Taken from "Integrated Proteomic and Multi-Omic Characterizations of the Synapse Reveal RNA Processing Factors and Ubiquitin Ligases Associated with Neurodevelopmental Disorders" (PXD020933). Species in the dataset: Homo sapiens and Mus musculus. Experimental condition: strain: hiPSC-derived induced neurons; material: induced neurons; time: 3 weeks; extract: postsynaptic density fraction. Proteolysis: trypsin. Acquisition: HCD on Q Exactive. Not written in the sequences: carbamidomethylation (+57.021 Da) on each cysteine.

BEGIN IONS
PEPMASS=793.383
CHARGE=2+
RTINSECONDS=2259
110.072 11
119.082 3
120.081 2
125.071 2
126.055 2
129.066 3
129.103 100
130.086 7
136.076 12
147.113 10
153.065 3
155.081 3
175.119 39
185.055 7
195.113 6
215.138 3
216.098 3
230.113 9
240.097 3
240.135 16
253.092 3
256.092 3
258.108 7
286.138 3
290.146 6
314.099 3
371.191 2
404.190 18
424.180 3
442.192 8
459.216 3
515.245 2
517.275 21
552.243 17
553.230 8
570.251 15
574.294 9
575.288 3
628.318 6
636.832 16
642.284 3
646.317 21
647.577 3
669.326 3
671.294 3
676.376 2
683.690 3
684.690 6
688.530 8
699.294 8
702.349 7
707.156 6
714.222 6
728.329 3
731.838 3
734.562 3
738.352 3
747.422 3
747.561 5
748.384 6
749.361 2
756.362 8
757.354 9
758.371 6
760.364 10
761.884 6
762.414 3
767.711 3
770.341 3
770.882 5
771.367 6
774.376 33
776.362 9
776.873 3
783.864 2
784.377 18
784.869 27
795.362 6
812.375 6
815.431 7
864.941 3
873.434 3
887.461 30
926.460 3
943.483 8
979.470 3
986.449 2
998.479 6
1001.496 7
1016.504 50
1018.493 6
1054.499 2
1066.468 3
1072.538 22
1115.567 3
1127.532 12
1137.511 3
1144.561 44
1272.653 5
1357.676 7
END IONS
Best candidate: SN[Ammonia-loss]EKQELQELNDR
Confidence: fair
Matched peaks: y1 = 175.119, b2 = 185.055, internal-QE-28 = 230.113, internal-QE-18 = 240.097, internal-QE = 258.108, y2 = 290.146, b3 = 314.099, internal-QEL = 371.191, y3 = 404.190, b4-18 = 424.180, b4 = 442.192, internal-EKQE = 515.245, y4 = 517.275, b5-18 = 552.243, b5-17 = 553.230, b5 = 570.251, y10-17^2 = 628.318, y10^2 = 636.832, y5 = 646.317, b6 = 699.294, y6-18 = 756.362, y6-17 = 757.354, y6 = 774.376, precursor-18^2 = 784.377, precursor-17^2 = 784.869, b7 = 812.375, y7 = 887.461, y8 = 1016.504, y9-17 = 1127.532, y9 = 1144.561, y10 = 1272.653